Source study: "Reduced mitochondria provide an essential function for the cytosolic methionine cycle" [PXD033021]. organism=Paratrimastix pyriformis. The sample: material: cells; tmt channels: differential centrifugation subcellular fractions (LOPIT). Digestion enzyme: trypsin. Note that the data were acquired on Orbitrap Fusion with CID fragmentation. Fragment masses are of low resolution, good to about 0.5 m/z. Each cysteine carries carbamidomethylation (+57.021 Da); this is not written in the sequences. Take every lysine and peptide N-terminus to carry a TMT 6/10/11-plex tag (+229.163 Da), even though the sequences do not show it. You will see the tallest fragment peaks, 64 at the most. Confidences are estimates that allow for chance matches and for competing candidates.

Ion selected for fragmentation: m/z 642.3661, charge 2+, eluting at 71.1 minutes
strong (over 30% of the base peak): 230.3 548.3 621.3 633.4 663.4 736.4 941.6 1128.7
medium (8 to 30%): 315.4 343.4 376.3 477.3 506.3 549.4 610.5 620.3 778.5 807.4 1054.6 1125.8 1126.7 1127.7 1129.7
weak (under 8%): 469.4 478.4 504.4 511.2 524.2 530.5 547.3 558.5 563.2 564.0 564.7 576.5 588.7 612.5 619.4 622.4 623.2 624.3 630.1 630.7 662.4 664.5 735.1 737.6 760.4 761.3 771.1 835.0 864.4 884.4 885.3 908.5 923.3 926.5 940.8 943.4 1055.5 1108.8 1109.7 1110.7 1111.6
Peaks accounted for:
* 376.3 = y1 +K
* 477.3 = y2 +T
* 548.3 = y3 +A
* 663.4 = y4 +D
* 778.5 = y5 +D
* 941.6 = y6 +Y
* 343.4 = b1 +I
* 506.3 = b2 +Y
* 621.3 = b3 +D
* 736.4 = b4 +D
* 807.4 = b5 +A
* 908.5 = b6 +T
* 760.4 = y5-H2O
* 633.4 = parent-H2O^2
* 549.4 = y3 M+1
* 622.4 = b3 M+1
* 664.5 = y4 M+1
Proposed peptide: IYDDATK
Conf.: 99%
Modifications: only the fixed ones | Elemental formula: C52[13C]8H96N10[15N]2O18 | Precursor error: +0.1 ppm | Backbone bonds with an ion: 6 of 6 | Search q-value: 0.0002 | Protein: Autophagy-related protein 9 (PAPYR_8869, A0ABQ8U9Q2) | Position in protein: 531-537 | Protein's organism: Paratrimastix pyriformis | Neutral mass: 1282.718 Da